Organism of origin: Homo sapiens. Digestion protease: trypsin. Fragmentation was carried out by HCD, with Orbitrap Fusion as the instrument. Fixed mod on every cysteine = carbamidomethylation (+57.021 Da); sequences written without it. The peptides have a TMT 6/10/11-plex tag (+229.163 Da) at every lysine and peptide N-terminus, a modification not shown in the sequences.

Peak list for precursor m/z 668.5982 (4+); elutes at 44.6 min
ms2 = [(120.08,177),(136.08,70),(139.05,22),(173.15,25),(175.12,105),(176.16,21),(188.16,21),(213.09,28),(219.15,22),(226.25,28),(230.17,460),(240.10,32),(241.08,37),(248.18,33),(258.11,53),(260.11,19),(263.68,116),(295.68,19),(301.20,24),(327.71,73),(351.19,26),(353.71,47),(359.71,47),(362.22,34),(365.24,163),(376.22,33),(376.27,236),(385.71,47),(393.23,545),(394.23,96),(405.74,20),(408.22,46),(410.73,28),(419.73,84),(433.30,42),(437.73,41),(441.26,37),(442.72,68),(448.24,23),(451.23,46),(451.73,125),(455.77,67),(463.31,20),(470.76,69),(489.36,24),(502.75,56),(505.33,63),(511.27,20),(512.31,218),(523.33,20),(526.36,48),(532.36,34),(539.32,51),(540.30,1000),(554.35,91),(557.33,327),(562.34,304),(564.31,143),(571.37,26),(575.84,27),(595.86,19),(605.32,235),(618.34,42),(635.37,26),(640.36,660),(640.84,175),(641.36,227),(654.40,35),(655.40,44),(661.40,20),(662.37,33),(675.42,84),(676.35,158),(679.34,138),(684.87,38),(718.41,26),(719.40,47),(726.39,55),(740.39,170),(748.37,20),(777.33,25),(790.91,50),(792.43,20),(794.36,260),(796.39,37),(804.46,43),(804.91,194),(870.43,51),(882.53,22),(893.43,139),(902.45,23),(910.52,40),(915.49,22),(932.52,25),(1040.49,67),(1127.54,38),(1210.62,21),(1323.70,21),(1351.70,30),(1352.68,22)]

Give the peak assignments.
tag ion: 230.17
int. DAA: 258.11
y1: 376.27
b6++: 455.77
y3: 562.34
b9++: 605.32
b10++: 640.84
y4: 675.42
b11++: 676.35
b12++: 740.39
b13-NH3++: 796.39
y5: 804.46
b13++: 804.91
b14++: 870.43
a6: 882.53
b6: 910.52
y6-NH3: 915.49
y6: 932.52
b11: 1351.70

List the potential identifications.
GRQEPIPSDAAQEMQELGEK
Reliability: 99%

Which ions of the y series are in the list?
y1, y3, y4, y5 and y6.

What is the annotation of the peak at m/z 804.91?
The identity of the m/z 804.91 peak is b13++: the first 13 residues (GRQEPIPSDAAQE), charge 2+.